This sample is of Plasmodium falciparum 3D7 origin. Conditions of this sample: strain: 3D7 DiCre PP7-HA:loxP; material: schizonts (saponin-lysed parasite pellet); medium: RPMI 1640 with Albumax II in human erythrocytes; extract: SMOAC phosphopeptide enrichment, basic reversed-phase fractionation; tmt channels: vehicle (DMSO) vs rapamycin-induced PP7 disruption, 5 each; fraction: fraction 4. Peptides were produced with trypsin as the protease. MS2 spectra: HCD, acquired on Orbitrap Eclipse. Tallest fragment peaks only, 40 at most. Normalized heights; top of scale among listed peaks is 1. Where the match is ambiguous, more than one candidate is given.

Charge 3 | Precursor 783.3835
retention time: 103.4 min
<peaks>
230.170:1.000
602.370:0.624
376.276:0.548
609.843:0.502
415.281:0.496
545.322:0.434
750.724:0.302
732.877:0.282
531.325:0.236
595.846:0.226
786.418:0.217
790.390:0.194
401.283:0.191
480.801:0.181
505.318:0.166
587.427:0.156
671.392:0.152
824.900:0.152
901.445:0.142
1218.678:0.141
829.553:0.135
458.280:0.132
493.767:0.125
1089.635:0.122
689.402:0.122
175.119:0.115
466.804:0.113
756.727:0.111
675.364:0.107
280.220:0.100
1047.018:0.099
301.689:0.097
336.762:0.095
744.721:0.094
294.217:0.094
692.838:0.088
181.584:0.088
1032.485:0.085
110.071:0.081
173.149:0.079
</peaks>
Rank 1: (+229.16)-K(+229.16)LEMEEMDDS(+79.97)PEK(+229.16)
ID confidence: almost certain
Mods: a TMT 6/10/11-plex tag on the N-terminus, a TMT 6/10/11-plex tag on K1, phosphorylation on S10 and a TMT 6/10/11-plex tag on K13
Chemical formula: C88[13C]12H166N18[15N]3O36PS2
Mass error: -0.4 ppm
Explained intensity: 75%
Backbone bonds with an ion: 11 of 12
Neutral mass: 2347.129 Da
Order not fixed by the main ion series: L2-E3
Peak identities:
<peaks>
230.170:1.000 = cleaved tag
602.370:0.624 = y(3)
376.276:0.548 = y(1)
609.843:0.502 = b(6)(2+)
415.281:0.496 = b(3)(2+)
545.322:0.434 = b(5)(2+)
750.724:0.302 = prec-H3PO4(3+)
732.877:0.282 = b(8)(2+)
531.325:0.236 = ?
595.846:0.226 = ?
786.418:0.217 = y(5)-H3PO4
790.390:0.194 = b(9)(2+)
401.283:0.191 = ?
480.801:0.181 = b(4)(2+)
505.318:0.166 = y(2)
587.427:0.156 = b(1)
671.392:0.152 = y(4)-H3PO4
824.900:0.152 = b(10)-H3PO4(2+)
901.445:0.142 = y(6)-H3PO4
1218.678:0.141 = b(6)
829.553:0.135 = b(3)
458.280:0.132 = ?
493.767:0.125 = ?
1089.635:0.122 = b(5)
689.402:0.122 = ?
175.119:0.115 = ?
466.804:0.113 = ?
756.727:0.111 = ?
675.364:0.107 = b(7)(2+)
280.220:0.100 = ?
1047.018:0.099 = ?
301.689:0.097 = y(3)(2+)
336.762:0.095 = ?
744.721:0.094 = ?
294.217:0.094 = b(1)(2+)
692.838:0.088 = ?
181.584:0.088 = ?
1032.485:0.085 = y(7)-H3PO4
110.071:0.081 = ?
173.149:0.079 = ?
</peaks>